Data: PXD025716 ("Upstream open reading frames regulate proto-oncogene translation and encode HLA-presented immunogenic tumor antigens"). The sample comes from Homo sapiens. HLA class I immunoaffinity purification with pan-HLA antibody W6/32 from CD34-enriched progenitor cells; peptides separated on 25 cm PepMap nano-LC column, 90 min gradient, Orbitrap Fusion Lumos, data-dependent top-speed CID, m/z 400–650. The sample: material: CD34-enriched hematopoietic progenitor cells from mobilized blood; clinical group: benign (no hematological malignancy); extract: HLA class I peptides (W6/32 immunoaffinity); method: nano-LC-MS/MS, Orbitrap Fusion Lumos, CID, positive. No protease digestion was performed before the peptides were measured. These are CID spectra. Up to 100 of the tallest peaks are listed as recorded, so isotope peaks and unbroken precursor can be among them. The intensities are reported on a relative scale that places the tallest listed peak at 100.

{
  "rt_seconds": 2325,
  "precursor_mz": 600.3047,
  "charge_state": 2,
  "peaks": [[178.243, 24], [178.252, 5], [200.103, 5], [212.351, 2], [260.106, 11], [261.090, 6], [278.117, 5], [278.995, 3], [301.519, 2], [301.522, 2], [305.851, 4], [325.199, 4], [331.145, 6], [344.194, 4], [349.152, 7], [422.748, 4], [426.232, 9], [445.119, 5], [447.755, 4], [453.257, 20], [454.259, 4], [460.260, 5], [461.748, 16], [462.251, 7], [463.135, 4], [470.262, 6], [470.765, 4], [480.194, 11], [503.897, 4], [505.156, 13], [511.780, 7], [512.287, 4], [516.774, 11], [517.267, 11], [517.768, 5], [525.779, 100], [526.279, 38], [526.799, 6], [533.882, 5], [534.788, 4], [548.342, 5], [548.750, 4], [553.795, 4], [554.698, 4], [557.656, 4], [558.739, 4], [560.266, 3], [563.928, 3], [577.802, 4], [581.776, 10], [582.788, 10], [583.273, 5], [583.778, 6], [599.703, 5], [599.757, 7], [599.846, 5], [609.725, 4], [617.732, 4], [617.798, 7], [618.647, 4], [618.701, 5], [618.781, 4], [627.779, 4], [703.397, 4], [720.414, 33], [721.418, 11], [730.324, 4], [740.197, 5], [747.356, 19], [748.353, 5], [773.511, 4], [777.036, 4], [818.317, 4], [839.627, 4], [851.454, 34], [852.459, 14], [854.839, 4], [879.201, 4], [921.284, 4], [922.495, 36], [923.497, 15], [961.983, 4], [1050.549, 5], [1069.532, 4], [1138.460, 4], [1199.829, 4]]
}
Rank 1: APRQPGLMAQM
Match probability: 0.99
Modified residues: none
Elemental formula: C50H86N16O14S2
Monoisotopic mass: 1198.5951 Da
Precursor mass error: -0.2 ppm
Matched intensity: 62%
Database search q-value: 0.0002
Precursor neutral mass: 1198.595 Da
Order not fixed by the main ion series: A1-R3, P5-L7
Annotation: 278.12 y2 +QM, 349.15 y3 +A, 480.19 y4 +M, 747.36 y7 +PGL, 325.20 b3 +APR, 453.26 b4 +Q, 720.41 b7 +PGL, 851.45 b8 +M, 426.23 b8++, 922.50 b9 +A, 461.75 b9++, 1050.55 b10 +Q, 525.78 b10++, 260.11 y2-H2O, 261.09 y2-NH3, 331.15 y3-H2O, 730.32 y7-NH3, 703.40 b7-NH3, 516.77 b10-H2O++, 517.27 b10-NH3++, 200.10 int. AQ, 454.26 b4 M+1, 462.25 b9++ M+1, 517.77 b10-NH3++ M+1, 526.28 b10++ M+1, 721.42 b7 M+1, 748.35 y7 M+1, 852.46 b8 M+1, 923.50 b9 M+1